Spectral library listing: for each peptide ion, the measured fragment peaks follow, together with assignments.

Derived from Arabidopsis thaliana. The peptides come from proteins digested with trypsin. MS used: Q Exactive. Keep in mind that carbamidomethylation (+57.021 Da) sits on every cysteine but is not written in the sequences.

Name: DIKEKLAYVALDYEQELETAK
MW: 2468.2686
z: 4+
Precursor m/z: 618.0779
M/Z,int,annotation
400.713,149,y7-H2O++
430.234,74,y4-H2O
448.233,195,y4
467.274,46,
486.257,55,b4
498.267,46,
516.801,183,
530.802,76,b9++
552.323,144,
561.331,453,y5
566.328,320,b10++
570.359,42,
610.375,68,
622.867,174,b11++
647.372,48,
672.359,171,y6-H2O
680.381,999,b12++
682.703,41,
690.371,509,y6
709.842,45,
733.422,52,
747.914,67,
761.917,136,b13++
783.378,71,
798.462,115,b7
801.406,477,y7-NH3
818.432,452,y7
832.495,76,
903.533,143,
912.429,200,
931.454,55,
947.466,68,y8
961.542,120,b8
1060.602,137,b9
1131.635,315,b10
1208.521,68,y10-NH3
1359.740,153,b12
2487.373,343,
How sure: 0.99